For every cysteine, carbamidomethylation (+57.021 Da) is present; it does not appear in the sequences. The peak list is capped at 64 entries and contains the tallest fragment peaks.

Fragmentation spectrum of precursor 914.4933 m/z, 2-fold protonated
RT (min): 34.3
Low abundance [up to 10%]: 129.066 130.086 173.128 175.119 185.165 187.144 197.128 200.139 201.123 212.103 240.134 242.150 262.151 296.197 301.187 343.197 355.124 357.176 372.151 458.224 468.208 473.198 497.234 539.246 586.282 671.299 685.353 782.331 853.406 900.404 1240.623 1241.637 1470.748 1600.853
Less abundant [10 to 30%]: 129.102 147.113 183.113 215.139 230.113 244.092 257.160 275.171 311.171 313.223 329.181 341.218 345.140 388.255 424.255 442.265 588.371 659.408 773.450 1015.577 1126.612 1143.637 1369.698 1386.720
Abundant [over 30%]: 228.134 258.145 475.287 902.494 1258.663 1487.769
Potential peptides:
  AGVITQDQLENALSIQK 99%
PTMs: none | Precursor mass error: -1.0 ppm | Bond coverage: 15 of 16 | Source protein: Type II secretion system protein E (Cthe_1107, A3DEG0) | Location: 224-240 | Organism: Acetivibrio thermocellus | Observed mass: 1826.972 Da | Order not fixed by the main ion series: A1-G2
Ions assigned: 129.066 (b2) | 129.102 (y1-H2O) | 130.086 (y1-NH3) | 147.113 (y1) | 173.128 (LS-CO internal) | 183.113 (LS-H2O internal) | 187.144 (IT-CO internal) | 197.128 (IT-H2O internal) | 200.139 (a3) | 201.123 (LS internal) | 212.103 (TQ-H2O internal) | 215.139 (IT internal) | 228.134 (b3) | 230.113 (TQ internal) | 242.150 (QL internal) | 244.092 (QD internal) | 257.160 (y2-H2O) | 258.145 (y2-NH3) | 275.171 (y2) | 311.171 (SIQ-H2O internal) | 313.223 (a4) | 329.181 (SIQ internal) | 341.218 (b4) | 343.197 (ITQ internal) | 345.140 (TQD internal) | 357.176 (DQL internal) | 372.151 (QDQ internal) | 388.255 (y3) | 424.255 (b5-H2O) | 442.265 (b5) | 458.224 (ITQD internal) | 473.198 (TQDQ internal) | 475.287 (y4) | 588.371 (y5) | 659.408 (y6) | 685.353 (b7) | 773.450 (y7) | 902.494 (y8) | 1015.577 (y9) | 1126.612 (y10-NH3) | 1143.637 (y10) | 1240.623 (b12) | 1241.637 (y11-NH3) | 1258.663 (y11) | 1369.698 (y12-NH3) | 1386.720 (y12) | 1470.748 (y13-NH3) | 1487.769 (y13) | 1600.853 (y14)

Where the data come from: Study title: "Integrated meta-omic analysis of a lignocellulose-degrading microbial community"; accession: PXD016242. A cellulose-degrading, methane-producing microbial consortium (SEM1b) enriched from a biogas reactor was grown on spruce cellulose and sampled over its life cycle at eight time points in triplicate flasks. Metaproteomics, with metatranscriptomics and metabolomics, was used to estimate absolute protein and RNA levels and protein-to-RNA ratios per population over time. Conditions of this sample: organism: SEM1b microbial consortium (Ruminiclostridium thermocellum, Coprothermobacter proteolyticus, Methanothermobacter thermautotrophicus and others); material: cells from culture; medium: spruce cellulose medium; time: 13 h. Digestion of the proteins employed trypsin. MS/MS on Q Exactive, fragmentation by HCD.